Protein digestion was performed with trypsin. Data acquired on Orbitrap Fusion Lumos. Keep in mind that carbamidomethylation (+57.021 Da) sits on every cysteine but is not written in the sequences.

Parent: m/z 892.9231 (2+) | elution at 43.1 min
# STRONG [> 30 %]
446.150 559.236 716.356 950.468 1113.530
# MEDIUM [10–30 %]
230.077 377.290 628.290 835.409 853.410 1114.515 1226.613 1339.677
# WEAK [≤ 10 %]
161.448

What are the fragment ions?
m/z 716.36: y7
m/z 853.41: y8 +H
m/z 950.47: y9 +P
m/z 1113.53: y10 +Y
m/z 1226.61: y11 +I
m/z 835.41: y15^2
m/z 230.08: b2 +DN
m/z 446.15: b4 +TD
m/z 559.24: b5 +L

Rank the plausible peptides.
  DNTDLIYPHPNASAEK - near certain

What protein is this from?
TBC1 domain family member 2B (TBC1D2B, Q9UPU7), residues 169 to 184.